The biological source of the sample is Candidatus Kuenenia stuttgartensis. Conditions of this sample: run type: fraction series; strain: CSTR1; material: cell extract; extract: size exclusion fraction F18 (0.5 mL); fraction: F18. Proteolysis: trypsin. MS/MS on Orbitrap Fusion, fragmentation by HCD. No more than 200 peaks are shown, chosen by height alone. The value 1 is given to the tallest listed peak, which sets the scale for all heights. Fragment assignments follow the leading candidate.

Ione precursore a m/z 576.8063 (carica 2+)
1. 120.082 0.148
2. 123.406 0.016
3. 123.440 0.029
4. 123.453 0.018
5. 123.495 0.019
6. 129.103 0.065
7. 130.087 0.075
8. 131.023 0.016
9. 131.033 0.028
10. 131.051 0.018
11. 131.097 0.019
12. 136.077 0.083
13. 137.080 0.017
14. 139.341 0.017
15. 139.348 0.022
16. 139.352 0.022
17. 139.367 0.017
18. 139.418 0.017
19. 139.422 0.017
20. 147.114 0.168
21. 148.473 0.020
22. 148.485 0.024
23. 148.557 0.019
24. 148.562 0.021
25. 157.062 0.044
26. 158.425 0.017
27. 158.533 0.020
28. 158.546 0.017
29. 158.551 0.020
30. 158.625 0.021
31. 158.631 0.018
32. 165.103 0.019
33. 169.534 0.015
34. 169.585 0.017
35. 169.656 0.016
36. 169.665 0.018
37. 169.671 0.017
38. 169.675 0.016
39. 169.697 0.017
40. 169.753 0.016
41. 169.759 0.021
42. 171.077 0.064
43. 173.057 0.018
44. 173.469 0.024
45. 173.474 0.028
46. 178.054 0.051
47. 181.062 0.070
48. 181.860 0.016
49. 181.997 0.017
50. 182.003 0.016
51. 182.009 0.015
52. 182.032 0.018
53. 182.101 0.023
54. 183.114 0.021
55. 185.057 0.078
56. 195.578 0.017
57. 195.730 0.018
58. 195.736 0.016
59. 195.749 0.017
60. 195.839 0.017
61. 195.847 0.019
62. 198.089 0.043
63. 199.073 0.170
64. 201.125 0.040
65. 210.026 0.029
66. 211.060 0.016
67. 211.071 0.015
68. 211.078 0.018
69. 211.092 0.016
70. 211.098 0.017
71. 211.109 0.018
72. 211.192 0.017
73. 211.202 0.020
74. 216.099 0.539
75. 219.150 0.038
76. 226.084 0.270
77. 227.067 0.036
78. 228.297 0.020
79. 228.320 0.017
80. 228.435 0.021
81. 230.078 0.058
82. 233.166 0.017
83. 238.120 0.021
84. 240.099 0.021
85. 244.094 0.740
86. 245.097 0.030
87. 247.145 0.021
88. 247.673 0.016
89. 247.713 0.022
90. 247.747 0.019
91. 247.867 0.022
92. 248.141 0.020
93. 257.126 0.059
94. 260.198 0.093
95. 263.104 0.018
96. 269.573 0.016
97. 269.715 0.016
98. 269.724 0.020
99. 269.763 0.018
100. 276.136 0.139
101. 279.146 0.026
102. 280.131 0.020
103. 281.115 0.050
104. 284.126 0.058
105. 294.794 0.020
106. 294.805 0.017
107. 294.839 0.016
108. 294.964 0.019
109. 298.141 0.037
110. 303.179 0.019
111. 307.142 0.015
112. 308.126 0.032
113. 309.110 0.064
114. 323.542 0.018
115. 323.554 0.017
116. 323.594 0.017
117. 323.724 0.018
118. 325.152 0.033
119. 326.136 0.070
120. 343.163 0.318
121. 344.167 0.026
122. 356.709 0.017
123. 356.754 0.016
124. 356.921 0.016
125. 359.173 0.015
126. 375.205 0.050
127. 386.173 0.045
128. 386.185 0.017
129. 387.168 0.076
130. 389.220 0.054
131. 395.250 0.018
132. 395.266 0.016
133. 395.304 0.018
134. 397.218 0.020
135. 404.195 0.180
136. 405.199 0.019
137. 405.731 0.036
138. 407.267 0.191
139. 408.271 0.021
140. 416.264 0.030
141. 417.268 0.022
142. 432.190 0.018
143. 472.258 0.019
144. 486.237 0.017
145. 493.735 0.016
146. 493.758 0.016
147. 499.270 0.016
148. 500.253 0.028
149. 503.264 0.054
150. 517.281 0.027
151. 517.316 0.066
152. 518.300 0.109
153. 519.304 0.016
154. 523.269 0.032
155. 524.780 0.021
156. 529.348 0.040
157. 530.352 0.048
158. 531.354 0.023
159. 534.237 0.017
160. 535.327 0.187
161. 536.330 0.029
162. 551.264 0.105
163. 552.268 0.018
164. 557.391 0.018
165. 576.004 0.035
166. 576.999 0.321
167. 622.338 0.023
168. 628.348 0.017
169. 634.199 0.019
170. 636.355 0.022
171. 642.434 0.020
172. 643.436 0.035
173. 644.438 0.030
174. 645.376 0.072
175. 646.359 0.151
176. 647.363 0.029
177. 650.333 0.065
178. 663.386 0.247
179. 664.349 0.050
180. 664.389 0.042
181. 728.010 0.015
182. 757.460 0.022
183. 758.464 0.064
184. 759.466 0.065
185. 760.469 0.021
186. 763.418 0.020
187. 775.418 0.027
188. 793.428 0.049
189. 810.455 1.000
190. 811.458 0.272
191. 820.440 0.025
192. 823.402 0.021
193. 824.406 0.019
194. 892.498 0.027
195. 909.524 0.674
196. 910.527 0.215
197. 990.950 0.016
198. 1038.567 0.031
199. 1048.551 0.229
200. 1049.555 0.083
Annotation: {"147.114": "y1 +K", "260.198": "y2 +L", "407.267": "y3 +F", "535.327": "y4 +Q", "663.386": "y5 +Q", "810.455": "y6 +F", "405.731": "y6 2+", "909.524": "y7 +V", "1038.567": "y8 +E", "244.094": "b2 +NE", "343.163": "b3 +V", "129.103": "y1-H2O", "130.087": "y1-NH3", "517.316": "y4-H2O", "518.300": "y4-NH3", "646.359": "y5-NH3", "793.428": "y6-NH3", "397.218": "y6-NH3 2+", "892.498": "y7-NH3", "226.084": "b2-H2O", "227.067": "b2-NH3", "325.152": "b3-H2O", "326.136": "b3-NH3", "216.099": "a2", "219.150": "internal VF-CO", "247.145": "internal VF", "248.141": "internal FQ-CO", "257.126": "internal QQ", "276.136": "internal FQ", "375.205": "internal VFQ", "389.220": "internal QFL", "404.195": "internal FQQ", "503.264": "internal VFQQ", "517.281": "internal QQFL", "551.264": "internal FQQF", "120.082": "imm. F", "245.097": "b2 iso1", "344.167": "b3 iso1", "405.199": "internal FQQ iso1", "408.271": "y3 iso1", "519.304": "y4-NH3 iso1", "536.330": "y4 iso1", "552.268": "internal FQQF iso1", "647.363": "y5-NH3 iso1", "664.389": "y5 iso1", "811.458": "y6 iso1", "910.527": "y7 iso1"}
Candidate: NEVFQQFLK [secure]
Formula: C54H81N13O15 | Error: +0.5 ppm | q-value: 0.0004 | Precursor neutral mass: 1151.598 Da